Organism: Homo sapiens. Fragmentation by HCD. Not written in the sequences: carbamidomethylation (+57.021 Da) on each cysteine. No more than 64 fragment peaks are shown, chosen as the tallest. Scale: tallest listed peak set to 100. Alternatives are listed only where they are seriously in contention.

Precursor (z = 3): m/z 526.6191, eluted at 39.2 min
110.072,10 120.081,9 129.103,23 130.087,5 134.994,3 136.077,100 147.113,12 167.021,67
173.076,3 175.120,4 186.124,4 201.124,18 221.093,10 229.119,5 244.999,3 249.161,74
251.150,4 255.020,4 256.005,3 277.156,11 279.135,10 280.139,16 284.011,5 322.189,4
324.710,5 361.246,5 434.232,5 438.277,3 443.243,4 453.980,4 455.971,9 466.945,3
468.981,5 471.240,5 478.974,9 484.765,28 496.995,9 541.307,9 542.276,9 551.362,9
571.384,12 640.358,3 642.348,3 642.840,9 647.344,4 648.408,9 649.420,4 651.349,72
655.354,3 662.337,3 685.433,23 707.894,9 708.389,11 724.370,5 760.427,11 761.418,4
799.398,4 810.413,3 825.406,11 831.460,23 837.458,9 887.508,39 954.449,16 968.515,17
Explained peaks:
147.113: y1 +K
647.344: y5
760.427: y6 +I
831.460: y7 +A
968.515: y8 +H
484.765: y8^2
541.307: y9^2 +L
651.349: y11^2 +GY
707.894: y12^2 +I
277.156: b2 +YI
129.103: y1-H2O
130.087: y1-NH3
642.348: y11-H2O^2
642.840: y11-NH3^2
249.161: a2
221.093: internal GY
251.150: internal LH
322.189: internal LHA
471.240: internal GYLH
110.072: Imm-H
136.077: Imm-Y
708.389: y12^2 iso1
Likeliest peptide: YIGYLHAIQ[+0.9840]ENKK
Estimated confidence: 65%
Other contenders: YIGYLHAIQEN[+0.9840]KK, probability 35%
Positional isomers that this scan does not fully resolve.
Protein: Small integral membrane protein 8 (SMIM8, Q96KF7); Protein positions: 63-75; Measured neutral mass: 1576.835 Da